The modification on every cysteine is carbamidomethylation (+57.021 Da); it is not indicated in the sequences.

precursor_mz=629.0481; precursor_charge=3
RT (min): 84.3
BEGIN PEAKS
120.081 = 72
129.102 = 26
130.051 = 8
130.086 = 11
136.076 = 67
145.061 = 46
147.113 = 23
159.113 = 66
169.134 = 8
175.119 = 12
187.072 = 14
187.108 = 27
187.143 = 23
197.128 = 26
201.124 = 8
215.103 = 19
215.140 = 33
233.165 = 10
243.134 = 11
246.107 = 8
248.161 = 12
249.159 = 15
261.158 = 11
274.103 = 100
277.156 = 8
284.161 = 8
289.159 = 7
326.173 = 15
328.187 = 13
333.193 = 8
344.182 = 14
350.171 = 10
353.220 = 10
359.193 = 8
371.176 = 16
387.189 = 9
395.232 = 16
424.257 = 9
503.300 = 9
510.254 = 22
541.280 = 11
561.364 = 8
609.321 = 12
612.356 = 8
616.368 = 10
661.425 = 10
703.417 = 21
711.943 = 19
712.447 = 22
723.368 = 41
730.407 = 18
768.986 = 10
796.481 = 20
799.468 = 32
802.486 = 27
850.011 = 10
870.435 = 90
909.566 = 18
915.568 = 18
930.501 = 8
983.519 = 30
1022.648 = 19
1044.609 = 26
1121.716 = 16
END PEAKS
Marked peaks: {"y1": 175.119, "y5": 612.356, "y7": 796.481, "y8": 909.566, "y9": 1022.648, "y10": 1121.716, "y10++": 561.364, "y12++": 661.425, "y13++": 711.943, "y15++": 850.011, "b2": 187.108, "b3": 350.171, "a2": 159.113, "imm Y": 136.076, "y13++ M+1": 712.447}
Best hit: SVYLTSIVLIALHKATR
Probability correct: 0.99
Modified residues: none
Monoisotopic mass: 1884.1197 Da
Explained intensity: 25%
Bonds covered: 10 of 16
Precursor neutral mass: 1884.122 Da

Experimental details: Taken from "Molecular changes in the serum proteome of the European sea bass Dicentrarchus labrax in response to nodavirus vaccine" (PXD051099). Sample source (organism): Dicentrarchus labrax. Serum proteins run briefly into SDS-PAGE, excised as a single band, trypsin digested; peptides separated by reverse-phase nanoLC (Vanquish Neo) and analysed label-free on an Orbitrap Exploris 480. Sample details: material: blood serum. Enzyme used for proteolysis: trypsin. The data come from Orbitrap Exploris 480.